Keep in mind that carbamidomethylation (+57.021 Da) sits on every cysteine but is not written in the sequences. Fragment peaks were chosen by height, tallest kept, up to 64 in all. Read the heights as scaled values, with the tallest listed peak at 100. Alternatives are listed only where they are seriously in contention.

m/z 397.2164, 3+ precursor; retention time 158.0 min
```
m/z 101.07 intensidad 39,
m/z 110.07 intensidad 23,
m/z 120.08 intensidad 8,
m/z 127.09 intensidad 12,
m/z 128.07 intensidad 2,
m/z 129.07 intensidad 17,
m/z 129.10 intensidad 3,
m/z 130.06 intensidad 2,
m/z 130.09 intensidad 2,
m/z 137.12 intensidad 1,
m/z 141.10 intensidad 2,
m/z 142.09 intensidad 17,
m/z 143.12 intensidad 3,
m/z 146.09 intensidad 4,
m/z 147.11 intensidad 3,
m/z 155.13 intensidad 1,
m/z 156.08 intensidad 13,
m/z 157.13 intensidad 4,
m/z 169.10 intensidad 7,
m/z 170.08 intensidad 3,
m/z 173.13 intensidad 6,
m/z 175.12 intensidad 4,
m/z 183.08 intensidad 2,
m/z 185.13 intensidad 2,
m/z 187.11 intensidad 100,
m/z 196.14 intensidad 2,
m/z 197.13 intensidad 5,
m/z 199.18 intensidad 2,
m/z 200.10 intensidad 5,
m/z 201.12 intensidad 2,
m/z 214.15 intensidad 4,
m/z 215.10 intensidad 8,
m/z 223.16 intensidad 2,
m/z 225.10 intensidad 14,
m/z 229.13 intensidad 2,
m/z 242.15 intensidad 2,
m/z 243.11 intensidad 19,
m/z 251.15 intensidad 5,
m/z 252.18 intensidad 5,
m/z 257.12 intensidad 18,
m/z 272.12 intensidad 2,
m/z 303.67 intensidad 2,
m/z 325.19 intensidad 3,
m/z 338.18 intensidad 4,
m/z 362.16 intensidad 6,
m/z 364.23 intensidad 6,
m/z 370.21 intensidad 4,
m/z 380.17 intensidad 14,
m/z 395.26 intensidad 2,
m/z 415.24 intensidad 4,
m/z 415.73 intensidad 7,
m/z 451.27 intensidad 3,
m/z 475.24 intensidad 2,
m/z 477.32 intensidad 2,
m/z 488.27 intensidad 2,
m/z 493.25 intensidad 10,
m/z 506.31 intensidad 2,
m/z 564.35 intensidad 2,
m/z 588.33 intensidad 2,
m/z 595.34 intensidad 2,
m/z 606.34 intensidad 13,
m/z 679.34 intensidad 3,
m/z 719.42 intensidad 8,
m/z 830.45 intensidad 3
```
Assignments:
m/z 156.08: y1
m/z 243.11: y2
m/z 380.17: y3
m/z 493.25: y4
m/z 606.34: y5
m/z 303.67: y5++
m/z 719.42: y6
m/z 488.27: y9++
m/z 215.10: b2
m/z 272.12: b3
m/z 225.10: y2-H2O
m/z 362.16: y3-H2O
m/z 475.24: y4-H2O
m/z 588.33: y5-H2O
m/z 830.45: y7-NH3
m/z 415.24: y7-H2O++
m/z 415.73: y7-NH3++
m/z 187.11: a2
m/z 129.07: internal-GA
m/z 200.10: internal-AQ
m/z 214.15: internal-QI-CO
m/z 223.16: internal-LH-CO
m/z 242.15: internal-QI
m/z 251.15: internal-LH
m/z 257.12: internal-GAQ
m/z 364.23: internal-LLH
m/z 370.21: internal-GAQI
m/z 477.32: internal-ILLH
m/z 101.07: immonium Q
m/z 110.07: immonium H
Match: DVGAQILLHSH [very high]
PTMs: none
Molecular formula: C52H84N16O16
Theoretical neutral mass: 1188.6251 Da
Mass error: +1.9 ppm
Intensity explained: 74%
Protein match: Cytosolic non-specific dipeptidase (CNDP2, Q96KP4)
Taxon: Homo sapiens
Measured neutral mass: 1188.627 Da
Order taken from the database: D1-V2, A4-Q5

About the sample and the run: The sample is from Homo sapiens. Sample details: material: formalin-fixed paraffin-embedded tumor tissue; clinical group: diffuse large B-cell lymphoma; mixed: patient tumor and super-SILAC cell line standard; extract: tryptic peptides, strong anion exchange fractionation. Fragmentation = HCD.